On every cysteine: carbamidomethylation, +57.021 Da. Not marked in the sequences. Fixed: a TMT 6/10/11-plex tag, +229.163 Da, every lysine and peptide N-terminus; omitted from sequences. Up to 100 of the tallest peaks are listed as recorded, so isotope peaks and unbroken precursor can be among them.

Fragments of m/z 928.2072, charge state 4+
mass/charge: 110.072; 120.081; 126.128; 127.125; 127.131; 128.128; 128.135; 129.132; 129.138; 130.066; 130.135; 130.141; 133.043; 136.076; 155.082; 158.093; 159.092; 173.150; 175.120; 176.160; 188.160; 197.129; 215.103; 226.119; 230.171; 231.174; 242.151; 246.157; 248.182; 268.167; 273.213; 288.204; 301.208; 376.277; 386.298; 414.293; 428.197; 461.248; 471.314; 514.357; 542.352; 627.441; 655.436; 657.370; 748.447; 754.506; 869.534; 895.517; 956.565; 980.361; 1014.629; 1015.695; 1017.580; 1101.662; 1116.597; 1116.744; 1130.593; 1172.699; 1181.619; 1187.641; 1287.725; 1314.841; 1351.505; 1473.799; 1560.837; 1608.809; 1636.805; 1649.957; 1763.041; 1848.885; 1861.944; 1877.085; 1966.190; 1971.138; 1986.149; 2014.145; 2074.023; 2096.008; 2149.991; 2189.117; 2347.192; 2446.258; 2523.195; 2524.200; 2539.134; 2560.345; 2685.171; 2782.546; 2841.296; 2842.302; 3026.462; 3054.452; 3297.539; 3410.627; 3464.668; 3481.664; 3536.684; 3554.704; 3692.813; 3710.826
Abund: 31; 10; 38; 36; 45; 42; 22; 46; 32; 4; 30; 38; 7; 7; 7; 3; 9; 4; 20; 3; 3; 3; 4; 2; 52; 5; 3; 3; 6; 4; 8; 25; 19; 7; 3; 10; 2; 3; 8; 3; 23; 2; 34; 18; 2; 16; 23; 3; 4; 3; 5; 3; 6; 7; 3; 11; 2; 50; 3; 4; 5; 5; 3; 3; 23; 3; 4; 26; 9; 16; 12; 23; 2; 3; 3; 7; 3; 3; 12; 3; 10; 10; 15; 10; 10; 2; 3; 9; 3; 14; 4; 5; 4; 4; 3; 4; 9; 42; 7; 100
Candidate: ALGALVDSCAPGLCPDWDSWDASKPVTNAR, carrying a sodium ion in place of a proton (+21.982 Da) at an undetermined site
Reliability: 0.90
Protein: Filamin-A (FLNA, P21333) | Location: 197-226
Annotation:
reporter 126.128
reporter 127.125
reporter 127.131
reporter 128.128
reporter 128.135
reporter 129.132
reporter 129.138
reporter 130.135
reporter 130.141
immonium C(cam) 133.043
y1-NH3 158.093
immonium W 159.092
y1 175.120
internal-APG 226.119
whole tag 230.171
whole tag iso1 231.174
internal-LGA 242.151
y2 246.157
internal-PGL 268.167
a1 273.213
b1 301.208
a2 386.298
b2 414.293
internal-PGLC 428.197
y4 461.248
b3 471.314
a4 514.357
b4 542.352
a5 627.441
b5 655.436
y6 657.370
b6 754.506
b7 869.534
b8 956.565
y7 1014.629
y8 1101.662
b9 1116.597
y9 1172.699
b10 1187.641
y10 1287.725
y11 1473.799
y12 1560.837
b16 1848.885
y14 1861.944
y16 2096.008
b18 2149.991
y20 2523.195
y20 iso1 2524.200
y23 2841.296
b28 3464.668

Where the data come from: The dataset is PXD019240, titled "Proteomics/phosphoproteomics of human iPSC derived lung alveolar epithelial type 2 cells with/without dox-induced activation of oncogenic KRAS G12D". Origin (species): Homo sapiens. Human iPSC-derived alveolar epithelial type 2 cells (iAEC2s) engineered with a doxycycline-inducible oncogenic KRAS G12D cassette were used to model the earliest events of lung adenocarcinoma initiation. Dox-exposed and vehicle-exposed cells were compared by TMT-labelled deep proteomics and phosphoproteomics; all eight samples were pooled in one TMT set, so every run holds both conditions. Experimental condition: strain: iPSC line with NKX2-1 GFP and SFTPC tdTomato reporters; material: iPSC-derived alveolar epithelial type 2 cells; genotype: doxycycline-inducible KRAS G12D in AAVS1; extract: whole proteome; tmt mix: doxycycline vs vehicle. The proteins underwent trypsin digestion. What were the spectra measured on? Q Exactive HF-X. Fragment peaks have been charge-reduced to 1+ wherever their charge could be determined.